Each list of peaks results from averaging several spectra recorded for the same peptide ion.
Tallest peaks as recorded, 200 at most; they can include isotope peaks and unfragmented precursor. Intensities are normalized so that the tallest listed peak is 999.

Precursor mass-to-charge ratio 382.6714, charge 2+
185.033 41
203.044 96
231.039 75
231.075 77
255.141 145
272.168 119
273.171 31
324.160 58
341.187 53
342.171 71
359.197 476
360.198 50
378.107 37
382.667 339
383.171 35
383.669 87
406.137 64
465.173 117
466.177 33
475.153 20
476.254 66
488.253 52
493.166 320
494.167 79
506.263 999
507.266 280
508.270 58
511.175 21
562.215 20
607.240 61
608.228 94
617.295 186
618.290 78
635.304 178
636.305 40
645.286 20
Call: SC(cam)SASPR 0.90
Calculated mass: 763.3283 Da
Explained intensity: 43%
Order not fixed by the main ion series: S1-A4, P6-R7
Annotation:
* 255.141 = y2-17
* 272.168 = y2
* 273.171 = y2+i
* 341.187 = y3-18
* 342.171 = y3-17
* 359.197 = y3
* 360.198 = y3+i
* 382.667 = precursor(2+)
* 383.171 = precursor(2+)+i
* 406.137 = b4
* 465.173 = a5
* 466.177 = a5+i
* 475.153 = b5-18
* 493.166 = b5
* 494.167 = b5+i

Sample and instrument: The material is from Zea mays. Fragmentation mode: CID.